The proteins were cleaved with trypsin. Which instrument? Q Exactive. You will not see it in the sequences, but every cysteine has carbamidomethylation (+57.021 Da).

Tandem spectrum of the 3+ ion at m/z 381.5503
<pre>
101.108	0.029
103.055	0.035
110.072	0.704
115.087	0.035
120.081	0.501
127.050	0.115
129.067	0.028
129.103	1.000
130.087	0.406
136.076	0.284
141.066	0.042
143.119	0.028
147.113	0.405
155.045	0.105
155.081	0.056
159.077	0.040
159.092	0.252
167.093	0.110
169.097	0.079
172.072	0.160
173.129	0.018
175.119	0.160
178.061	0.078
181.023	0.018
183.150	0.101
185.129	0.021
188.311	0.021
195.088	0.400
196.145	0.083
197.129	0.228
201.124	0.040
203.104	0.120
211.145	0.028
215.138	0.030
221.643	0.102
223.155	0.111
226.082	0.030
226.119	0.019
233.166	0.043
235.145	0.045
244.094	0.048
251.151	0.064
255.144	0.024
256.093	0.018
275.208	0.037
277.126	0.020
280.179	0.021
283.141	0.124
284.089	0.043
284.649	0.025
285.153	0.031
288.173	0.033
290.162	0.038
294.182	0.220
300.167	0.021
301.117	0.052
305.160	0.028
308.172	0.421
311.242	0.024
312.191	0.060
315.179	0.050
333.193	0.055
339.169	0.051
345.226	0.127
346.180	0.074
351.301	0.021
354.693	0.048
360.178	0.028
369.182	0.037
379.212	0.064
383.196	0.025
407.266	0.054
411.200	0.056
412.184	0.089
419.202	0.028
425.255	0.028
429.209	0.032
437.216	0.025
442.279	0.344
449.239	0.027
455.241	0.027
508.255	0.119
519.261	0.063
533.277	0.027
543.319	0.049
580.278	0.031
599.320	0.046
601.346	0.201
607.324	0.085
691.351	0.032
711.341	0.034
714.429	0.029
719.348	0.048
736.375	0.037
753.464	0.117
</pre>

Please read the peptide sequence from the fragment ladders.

From precursor m/z 381.5503 and charge 3+, the neutral mass comes to 1141.629 Da.

y ladder as read from the C-terminus, with water plus a proton (19.018) as the base:
y1 147.113: +128.095 = K
y2 294.182: +147.069 = F
y3 407.266: +113.084 = L/I
y5 601.346: +194.080 = perhaps G + H (order unknown)
y6 714.429: +113.083 = L/I
Step from the final y ion to the whole peptide (MH+): 428.21 = a gap, left open

Start at 1.007 (a proton) and follow the b series from the N-terminus:
b? 300.167: +299.160 = perhaps L/I + W (order unknown)
b? 429.209: +129.042 = E
b? 599.320: +170.111 = perhaps A + V, or G + L/I (order unknown)
b? 736.375: +137.055 = H
Going from the last b ion to the whole peptide (MH+ minus water): 388.25 = a gap, left open

b 599.320 plus y 601.346 differs from the neutral mass plus two protons by 57.02 = G

That gives (299.160 Da)ELGHLFK; these steps do not settle the rest. Each L may be isoleucine.

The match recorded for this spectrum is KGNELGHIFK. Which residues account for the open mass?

KGN weighs 299.159, for the gap of 299.160.
Calculated mass 1141.624 Da; observed 1141.629 Da.

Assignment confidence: 99%
Explained peaks:
- 147.113: y1
- 294.182: y2
- 407.266: y3
- 601.346: y5
- 714.429: y6
- 300.167: b3
- 429.209: b4
- 599.320: b6
- 736.375: b7
- 129.103: y1-H2O
- 130.087: y1-NH3
- 169.097: b2-NH3
- 283.141: b3-NH3
- 411.200: b4-H2O
- 412.184: b4-NH3
- 719.348: b7-NH3
- 360.178: b7-NH3++
- 101.108: a1
- 301.117: GNE internal
- 308.172: LGH internal
- 437.216: ELGH internal
- 455.241: GHIF internal
- 110.072: H immonium
- 120.081: F immonium